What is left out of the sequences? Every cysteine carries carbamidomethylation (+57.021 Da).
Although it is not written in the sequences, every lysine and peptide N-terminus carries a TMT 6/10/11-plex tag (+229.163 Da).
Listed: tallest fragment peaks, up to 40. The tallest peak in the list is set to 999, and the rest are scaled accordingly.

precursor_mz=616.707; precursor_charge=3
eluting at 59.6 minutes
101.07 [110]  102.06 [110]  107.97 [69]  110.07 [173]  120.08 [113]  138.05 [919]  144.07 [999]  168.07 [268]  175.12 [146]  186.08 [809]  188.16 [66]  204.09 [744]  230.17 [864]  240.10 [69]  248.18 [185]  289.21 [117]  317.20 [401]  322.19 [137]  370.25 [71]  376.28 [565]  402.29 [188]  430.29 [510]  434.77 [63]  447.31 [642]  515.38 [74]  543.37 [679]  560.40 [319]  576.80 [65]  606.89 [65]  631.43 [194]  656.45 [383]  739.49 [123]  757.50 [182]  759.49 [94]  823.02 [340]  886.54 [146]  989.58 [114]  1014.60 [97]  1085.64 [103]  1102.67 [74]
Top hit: SILLTEQALAK with O-linked sugar of composition HexNAc1 (+203.079 Da); the site is not settled
Conf.: fairly high, 90%
Measured neutral mass: 1847.099 Da
Fragment annotation: 144.07 HexNAc fragment oxonium; 138.05 HexNAc fragment oxonium; 230.17 cleaved tag; 186.08 HexNAc-H2O oxonium; 204.09 HexNAc oxonium; 543.37 b3; 447.31 y2; 376.28 y1; 430.29 b2; 317.20 b1; 656.45 b4; 823.02 Y0²⁺; 560.40 y3; 168.07 HexNAc-2H2O oxonium; 631.43 y4; 402.29 a2; 757.50 b5; 886.54 b6; 739.49 b5-H2O; 289.21 a1; 989.58 y7; 101.07 immonium Q; 102.06 immonium E; 1085.64 b8; 1014.60 b7; 759.49 y5; 515.38 a3; 1102.67 y8

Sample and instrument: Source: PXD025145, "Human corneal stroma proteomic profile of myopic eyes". The sample was sourced from Homo sapiens. Conditions of this sample: run type: fraction series; material: corneal stroma tissue (surgical lenticule); clinical group: myopia; tmt channels: low myopia (3 pools) and high myopia (3 pools); fraction: fraction 11. Digestion: trypsin. The instrument in this experiment was Q Exactive; ions were fragmented by HCD.